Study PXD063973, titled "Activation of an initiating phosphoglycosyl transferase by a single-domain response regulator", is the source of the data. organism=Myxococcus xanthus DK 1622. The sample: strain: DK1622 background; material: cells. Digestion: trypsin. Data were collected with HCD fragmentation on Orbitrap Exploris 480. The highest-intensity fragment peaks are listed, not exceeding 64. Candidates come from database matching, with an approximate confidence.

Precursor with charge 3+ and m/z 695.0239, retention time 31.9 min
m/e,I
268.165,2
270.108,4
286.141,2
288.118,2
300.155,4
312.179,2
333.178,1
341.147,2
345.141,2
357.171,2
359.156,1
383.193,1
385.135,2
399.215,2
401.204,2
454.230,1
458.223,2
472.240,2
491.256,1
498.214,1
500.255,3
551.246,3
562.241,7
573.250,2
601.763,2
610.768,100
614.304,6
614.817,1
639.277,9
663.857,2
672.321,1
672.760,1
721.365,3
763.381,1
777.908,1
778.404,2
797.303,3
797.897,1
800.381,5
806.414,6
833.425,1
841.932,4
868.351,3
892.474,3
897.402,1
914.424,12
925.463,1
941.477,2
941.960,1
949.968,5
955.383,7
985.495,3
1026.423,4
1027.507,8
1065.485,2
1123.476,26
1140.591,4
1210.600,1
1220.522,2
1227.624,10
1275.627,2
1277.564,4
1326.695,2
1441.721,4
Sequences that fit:
1. LADTAGLDVSLLNWNTSHR (0.99)
Mods: none
Mass error: +0.2 ppm
Matched intensity: 36%
Backbone bonds with an ion: 17 of 18
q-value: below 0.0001
Species: Myxococcus xanthus
Neutral mass: 2082.050 Da
Fragment ions: 312.179: y2, 399.215: y3, 500.255: y4, 614.304: y5, 800.381: y6, 914.424: y7, 1027.507: y8, 1140.591: y9, 1227.624: y10, 1326.695: y11, 663.857: y11 2+, 1441.721: y12, 721.365: y12 2+, 777.908: y13 2+, 806.414: y14 2+, 841.932: y15 2+, 949.968: y17 2+, 985.495: y18 2+, 300.155: b3, 401.204: b4, 472.240: b5, 897.402: y7-NH3, 1210.600: y10-NH3, 797.897: y14-NH3 2+, 833.425: y15-NH3 2+, 383.193: b4-H2O, 454.230: b5-H2O, 925.463: b10-H2O, 270.108: internal ADT-H2O, 286.141: internal GLD, 288.118: internal ADT, 345.141: internal DTAG, 359.156: internal ADTA, 778.404: y13 2+ iso1